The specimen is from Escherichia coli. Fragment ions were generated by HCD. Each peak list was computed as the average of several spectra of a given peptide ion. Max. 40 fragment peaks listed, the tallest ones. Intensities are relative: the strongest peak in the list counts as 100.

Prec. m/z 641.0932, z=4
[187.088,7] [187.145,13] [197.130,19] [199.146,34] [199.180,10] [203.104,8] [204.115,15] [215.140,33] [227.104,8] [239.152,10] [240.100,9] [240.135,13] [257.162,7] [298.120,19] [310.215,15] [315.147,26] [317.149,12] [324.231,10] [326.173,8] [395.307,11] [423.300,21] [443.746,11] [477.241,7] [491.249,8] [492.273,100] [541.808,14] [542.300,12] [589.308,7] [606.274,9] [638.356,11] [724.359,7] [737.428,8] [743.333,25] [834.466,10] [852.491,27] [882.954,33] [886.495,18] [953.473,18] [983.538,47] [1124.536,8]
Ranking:
1) WQILQKPPVFSLGNPIHDSEQK, very likely
Calculated monoisotopic mass: 2560.3438 Da | Bond coverage: 7 of 21
Identified fragments:
  257.162 y2-18
  298.120 b2-17
  315.147 b2
  477.241 y8^2+
  491.249 y4
  606.274 y5
  743.333 y6
  882.954 y16^2+
  953.473 y8
  1124.536 y10